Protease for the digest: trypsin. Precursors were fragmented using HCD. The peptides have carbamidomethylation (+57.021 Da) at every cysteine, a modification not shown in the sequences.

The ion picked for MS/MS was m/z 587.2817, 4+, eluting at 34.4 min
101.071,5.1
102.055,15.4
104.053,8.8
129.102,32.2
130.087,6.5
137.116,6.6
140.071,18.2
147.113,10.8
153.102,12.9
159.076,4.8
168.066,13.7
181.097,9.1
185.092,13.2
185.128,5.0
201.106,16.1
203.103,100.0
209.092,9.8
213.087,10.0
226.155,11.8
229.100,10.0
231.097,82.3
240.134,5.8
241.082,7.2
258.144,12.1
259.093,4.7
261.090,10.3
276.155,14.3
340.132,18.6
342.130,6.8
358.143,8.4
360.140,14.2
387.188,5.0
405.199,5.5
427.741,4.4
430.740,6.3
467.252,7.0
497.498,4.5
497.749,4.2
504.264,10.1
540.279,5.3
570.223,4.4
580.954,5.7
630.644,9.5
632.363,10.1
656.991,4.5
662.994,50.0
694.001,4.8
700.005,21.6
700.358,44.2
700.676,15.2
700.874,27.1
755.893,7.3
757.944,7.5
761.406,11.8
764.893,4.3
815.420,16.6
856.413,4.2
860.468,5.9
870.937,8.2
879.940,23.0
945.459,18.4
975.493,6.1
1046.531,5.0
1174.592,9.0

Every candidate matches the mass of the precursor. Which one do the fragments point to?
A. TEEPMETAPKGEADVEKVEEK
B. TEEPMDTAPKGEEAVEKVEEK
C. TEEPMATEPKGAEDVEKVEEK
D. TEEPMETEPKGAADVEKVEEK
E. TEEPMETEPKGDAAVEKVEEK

TEEPMETEPKGAADVEKVEEK, labeled D. Matching b and y ions: 19 for A, 15 for B, 16 for C, 21 for D and 19 for E.

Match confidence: 99%
Fragment assignments:
147.11: y1
276.16: y2
405.20: y3
203.10: y3(2+)
504.26: y4
632.36: y5
761.41: y6
860.47: y7
430.74: y7(2+)
975.49: y8
1046.53: y9
1174.59: y11
467.25: y13(3+)
764.89: y14(2+)
815.42: y15(2+)
879.94: y16(2+)
945.46: y17(2+)
630.64: y17(3+)
662.99: y18(3+)
497.50: y18(4+)
231.10: b2
360.14: b3
129.10: y1-H2O
130.09: y1-NH3
258.14: y2-H2O
387.19: y3-H2O
755.89: y14-H2O(2+)
870.94: y16-H2O(2+)
213.09: b2-H2O
342.13: b3-H2O
570.22: b5-H2O
201.11: internal PM-CO
226.16: internal PK
229.10: internal PM
241.08: internal EE-H2O
259.09: internal EE
261.09: internal ME
340.13: internal EPM-H2O
358.14: internal EPM
540.28: internal PKGAAD
102.06: imm. E
104.05: imm. M
497.75: y18(4+)+i